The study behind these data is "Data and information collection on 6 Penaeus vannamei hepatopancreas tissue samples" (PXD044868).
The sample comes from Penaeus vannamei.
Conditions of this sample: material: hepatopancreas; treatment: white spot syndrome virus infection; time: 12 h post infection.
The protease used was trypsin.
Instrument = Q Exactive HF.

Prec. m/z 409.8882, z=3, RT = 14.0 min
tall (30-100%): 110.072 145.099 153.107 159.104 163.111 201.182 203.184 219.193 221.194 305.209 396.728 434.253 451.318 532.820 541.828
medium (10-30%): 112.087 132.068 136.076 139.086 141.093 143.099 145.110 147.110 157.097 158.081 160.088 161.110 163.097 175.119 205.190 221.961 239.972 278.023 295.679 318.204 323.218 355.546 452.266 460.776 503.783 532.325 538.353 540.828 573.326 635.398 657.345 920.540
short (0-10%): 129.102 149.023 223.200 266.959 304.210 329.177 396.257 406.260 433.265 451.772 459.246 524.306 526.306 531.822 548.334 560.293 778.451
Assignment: (+304.21)-EHPTHFR
Certainty: 0.90
Calculated mass: 1226.6463 Da | Bond coverage: 5 of 6 | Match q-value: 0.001 | Protein: Protein MON2 homolog (C7M84_021350, A0A3R7NKU3) | Protein positions: 1423-1429 | Organism: Penaeus vannamei
What each peak is: {"immonium H": 110.072, "immonium R-NH3": 112.087, "y1": 175.119, "y5²⁺": 329.177, "a1": 406.260, "b1": 434.253, "y3": 459.246, "y4": 560.293, "y5": 657.345}